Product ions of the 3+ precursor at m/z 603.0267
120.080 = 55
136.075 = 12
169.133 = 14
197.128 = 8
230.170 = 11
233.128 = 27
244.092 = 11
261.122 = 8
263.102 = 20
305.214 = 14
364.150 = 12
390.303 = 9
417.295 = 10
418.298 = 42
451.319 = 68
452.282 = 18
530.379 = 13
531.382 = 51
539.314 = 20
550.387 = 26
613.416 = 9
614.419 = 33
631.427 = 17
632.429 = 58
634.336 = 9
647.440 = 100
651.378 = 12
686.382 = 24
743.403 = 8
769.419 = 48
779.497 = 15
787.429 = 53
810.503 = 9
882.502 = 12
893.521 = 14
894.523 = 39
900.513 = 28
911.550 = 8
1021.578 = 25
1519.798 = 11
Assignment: [TMTpro]-FSFTLPYPVK[TMTpro]
Confidence: firm
Mods: a TMTpro tag on the N-terminus and a TMTpro tag on K10 | Chemical formula: C77[13C]14H137N13[15N]4O20 | Mass error: +0.3 ppm | Intensity explained: 55% | Cleavages seen: 9 of 9 | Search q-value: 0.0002 | Stretches of unproven order: none
Fragment ions: 120.08 (F immonium) | 136.08 (Y immonium) | 169.13 (internal PV-CO) | 197.13 (internal PV) | 233.13 (internal PY-CO) | 261.12 (internal PY) | 305.21 (tag ion) | 451.32 (y1+) | 452.28 (b1+) | 539.31 (b2+) | 550.39 (y2+) | 647.44 (y3+) | 686.38 (b3+) | 769.42 (b4-H2O+) | 787.43 (b4+) | 810.50 (y4+) | 882.50 (b5-H2O+) | 900.51 (b5+)

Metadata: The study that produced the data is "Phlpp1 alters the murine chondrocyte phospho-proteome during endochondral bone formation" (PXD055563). The sample was prepared from Mus musculus. Sample details: material: chondrocytes; extract: total protein (unenriched); fraction: 03. The protein sample was treated with trypsin for digestion. The data come from Orbitrap Fusion Lumos.